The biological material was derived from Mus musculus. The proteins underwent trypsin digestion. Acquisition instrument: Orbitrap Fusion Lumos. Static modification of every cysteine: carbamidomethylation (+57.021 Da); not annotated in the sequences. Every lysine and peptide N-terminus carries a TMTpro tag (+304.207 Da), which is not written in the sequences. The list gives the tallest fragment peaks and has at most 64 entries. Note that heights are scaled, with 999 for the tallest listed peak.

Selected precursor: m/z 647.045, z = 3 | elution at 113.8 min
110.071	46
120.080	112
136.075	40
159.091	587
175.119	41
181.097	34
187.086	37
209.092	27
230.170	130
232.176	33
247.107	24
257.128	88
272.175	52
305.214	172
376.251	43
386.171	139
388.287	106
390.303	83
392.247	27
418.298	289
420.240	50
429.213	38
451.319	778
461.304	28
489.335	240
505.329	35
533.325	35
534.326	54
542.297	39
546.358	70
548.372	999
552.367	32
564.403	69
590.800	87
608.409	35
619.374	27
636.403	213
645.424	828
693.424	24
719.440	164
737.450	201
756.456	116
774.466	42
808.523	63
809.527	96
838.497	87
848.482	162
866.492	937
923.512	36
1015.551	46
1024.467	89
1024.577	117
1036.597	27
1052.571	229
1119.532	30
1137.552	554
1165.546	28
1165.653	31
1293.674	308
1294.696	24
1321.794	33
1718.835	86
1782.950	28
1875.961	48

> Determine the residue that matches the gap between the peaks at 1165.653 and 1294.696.
Difference 129.043, in line with glutamate (E) (residue mass 129.043).

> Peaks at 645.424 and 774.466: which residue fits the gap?
The gap is 129.042, which matches glutamate (E), residue mass 129.043.

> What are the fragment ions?
ion	m/z
immonium F	120.080
immonium W	159.091
tag ion	305.214
a1+	390.303
b1+	418.298
internal-EWI	429.213
y1+	451.319
b2+	489.335
y2+	548.372
a3+	608.409
b3+	636.403
y3+	645.424
b4-H2O+	719.440
b4+	737.450
y4-H2O+	756.456
y4+	774.466
a5+	838.497
b5-H2O+	848.482
b5+	866.492
a6+	1024.577
b6+	1052.571
b7+	1165.653
b8+	1294.696

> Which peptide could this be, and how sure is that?
#1 IAFTEWIEPPK 0.99

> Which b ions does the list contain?
b1, b2, b3, b4, b5, b6, b7 and b8.

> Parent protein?
SWI/SNF-related matrix-associated actin-dependent regulator of chromatin subfamily A member 5 (Smarca5, Q91ZW3), residues 724 to 734.